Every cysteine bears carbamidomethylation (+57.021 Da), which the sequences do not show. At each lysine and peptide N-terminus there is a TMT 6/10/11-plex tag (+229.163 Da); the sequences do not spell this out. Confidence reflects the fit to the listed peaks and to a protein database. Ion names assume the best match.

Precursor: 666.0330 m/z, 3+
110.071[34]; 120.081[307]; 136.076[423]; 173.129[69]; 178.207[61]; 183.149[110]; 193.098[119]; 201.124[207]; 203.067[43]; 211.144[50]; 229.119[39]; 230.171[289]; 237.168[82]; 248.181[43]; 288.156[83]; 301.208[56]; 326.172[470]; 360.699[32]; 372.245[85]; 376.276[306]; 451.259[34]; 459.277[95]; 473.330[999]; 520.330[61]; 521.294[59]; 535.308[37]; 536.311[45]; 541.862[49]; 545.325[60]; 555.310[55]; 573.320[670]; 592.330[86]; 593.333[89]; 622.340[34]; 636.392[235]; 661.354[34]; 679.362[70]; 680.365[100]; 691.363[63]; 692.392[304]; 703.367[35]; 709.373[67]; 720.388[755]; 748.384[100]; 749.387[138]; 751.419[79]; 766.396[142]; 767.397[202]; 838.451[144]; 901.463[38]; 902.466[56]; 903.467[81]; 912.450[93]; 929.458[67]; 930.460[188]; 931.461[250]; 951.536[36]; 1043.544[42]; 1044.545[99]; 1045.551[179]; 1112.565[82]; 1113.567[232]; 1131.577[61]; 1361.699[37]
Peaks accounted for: y2 = 473.330, b5 = 720.388, b4 = 573.320, internal-PLD = 326.172, immonium Y = 136.076, immonium F = 120.081, y1 = 376.276, a5 = 692.392, cleaved tag = 230.171, y3 = 636.392, internal-LS = 201.124, b8 = 1045.551, y5 = 838.451, internal-PL-28 = 183.149, b3 = 459.277, b2 = 372.245, y2(2+) = 237.168, y4 = 751.419, internal-LS-28 = 173.129, a4 = 545.325, b1 = 301.208, b4-18 = 555.310, internal-PL = 211.144, internal-SD = 203.067, internal-LD = 229.119, y6 = 951.536, b5-17 = 703.367
Match: AASNFPLDLSDYPK
P(correct): 99%
Other contenders: none in contention
Share of listed intensity explained: 67%; Bond coverage: 11 of 13; Source protein: Vitellogenin domain-containing protein (APOB, A0ABI7X5H2); Location: 1184-1197

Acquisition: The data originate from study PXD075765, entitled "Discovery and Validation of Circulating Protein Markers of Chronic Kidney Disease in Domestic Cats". Species: Felis catus. Digestion of the proteins employed trypsin. Note that the instrument was Orbitrap Fusion Lumos.